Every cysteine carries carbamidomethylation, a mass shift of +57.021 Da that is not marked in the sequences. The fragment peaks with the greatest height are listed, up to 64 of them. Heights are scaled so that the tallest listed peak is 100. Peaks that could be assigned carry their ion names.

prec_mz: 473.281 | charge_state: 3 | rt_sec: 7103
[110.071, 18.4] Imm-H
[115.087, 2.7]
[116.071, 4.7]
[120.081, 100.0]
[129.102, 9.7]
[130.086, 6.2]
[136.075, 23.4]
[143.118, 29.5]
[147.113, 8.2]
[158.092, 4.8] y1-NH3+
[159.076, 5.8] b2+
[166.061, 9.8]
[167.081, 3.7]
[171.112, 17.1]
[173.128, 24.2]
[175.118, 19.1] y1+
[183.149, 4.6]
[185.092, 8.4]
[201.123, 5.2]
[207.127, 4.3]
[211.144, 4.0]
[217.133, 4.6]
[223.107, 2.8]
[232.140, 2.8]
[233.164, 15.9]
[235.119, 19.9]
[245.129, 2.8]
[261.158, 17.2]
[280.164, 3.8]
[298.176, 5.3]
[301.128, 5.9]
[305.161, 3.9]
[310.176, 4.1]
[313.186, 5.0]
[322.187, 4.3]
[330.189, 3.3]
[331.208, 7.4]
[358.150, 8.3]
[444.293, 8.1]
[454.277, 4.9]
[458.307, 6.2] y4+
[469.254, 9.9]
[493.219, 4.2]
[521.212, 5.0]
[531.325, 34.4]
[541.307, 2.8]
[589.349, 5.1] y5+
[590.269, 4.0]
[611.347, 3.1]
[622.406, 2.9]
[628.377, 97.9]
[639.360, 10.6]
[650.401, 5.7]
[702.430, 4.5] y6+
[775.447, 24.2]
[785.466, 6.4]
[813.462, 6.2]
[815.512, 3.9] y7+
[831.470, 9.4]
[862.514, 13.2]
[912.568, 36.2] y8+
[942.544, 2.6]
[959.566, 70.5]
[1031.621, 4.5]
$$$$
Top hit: SAIPHPLIMGIIR
Probability correct: 0.90
Lower-ranked matches: none
Molecular formula: C65H112N18O15S
Monoisotopic mass: 1416.8275 Da
Intensity explained: 13%
Backbone bonds with an ion: 7 of 12
Organism: Schistosoma mansoni
Precursor neutral mass: 1416.821 Da
Order not shown by the fragments: S1-A2, I3-H5, G10-I12

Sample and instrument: The sample originates from Schistosoma mansoni. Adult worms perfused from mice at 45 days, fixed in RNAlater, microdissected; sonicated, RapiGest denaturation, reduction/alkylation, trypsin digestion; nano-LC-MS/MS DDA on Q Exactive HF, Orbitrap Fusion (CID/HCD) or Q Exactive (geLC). Sample details: material: male head; time: adult, 45 days after mouse infection; sex: male. enzyme=trypsin.